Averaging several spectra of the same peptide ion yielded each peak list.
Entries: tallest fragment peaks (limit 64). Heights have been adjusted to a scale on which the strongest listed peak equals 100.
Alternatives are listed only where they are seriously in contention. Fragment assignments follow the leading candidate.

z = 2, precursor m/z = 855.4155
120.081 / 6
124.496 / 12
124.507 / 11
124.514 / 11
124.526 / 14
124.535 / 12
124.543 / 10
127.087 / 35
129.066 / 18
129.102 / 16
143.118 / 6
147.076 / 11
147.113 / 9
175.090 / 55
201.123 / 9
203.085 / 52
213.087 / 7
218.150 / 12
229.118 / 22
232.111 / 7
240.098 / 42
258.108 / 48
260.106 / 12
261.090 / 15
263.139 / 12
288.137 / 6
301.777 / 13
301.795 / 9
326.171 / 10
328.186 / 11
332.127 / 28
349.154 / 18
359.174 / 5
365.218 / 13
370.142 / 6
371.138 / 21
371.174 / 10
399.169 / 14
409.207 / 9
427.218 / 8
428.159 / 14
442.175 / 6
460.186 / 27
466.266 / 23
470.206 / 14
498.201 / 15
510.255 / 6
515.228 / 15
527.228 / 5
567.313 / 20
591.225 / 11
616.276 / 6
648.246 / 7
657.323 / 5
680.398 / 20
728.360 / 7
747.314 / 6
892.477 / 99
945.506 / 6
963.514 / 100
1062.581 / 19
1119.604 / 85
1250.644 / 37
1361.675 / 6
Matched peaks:
120.081  imm(F)
129.102  y1-H2O
147.113  y1
175.090  a2
201.123  y2-NH3
203.085  b2
213.087  internal-PD
218.150  y2
229.118  internal-DL
232.111  internal-QM-CO
240.098  internal-EQ-H2O
258.108  internal-EQ
260.106  internal-QM
261.090  internal-ME
288.137  internal-MGV
326.171  internal-PDL
332.127  b3
359.174  internal-MGVA
365.218  y3
427.218  internal-PDLT
442.175  b4-H2O
460.186  b4
466.266  y4
567.313  y5
591.225  b5
648.246  b6
680.398  y6
747.314  b7
892.477  y8
945.506  y9-H2O
963.514  y9
1062.581  y10
1119.604  y11
1250.644  y12
1361.675  y13-NH3
Candidate sequences: {"AMEQMGVAPDLTTFAK": "99%"}
Elemental formula: C74H120N18O24S2 | Monoisotopic mass: 1708.8164 Da | From protein: 4-aminobutyrate aminotransferase GabT (gabT, P22256) | Protein positions: 253-268 | Taxon: Escherichia coli

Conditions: The material is from Escherichia coli. Fragmentation used: HCD.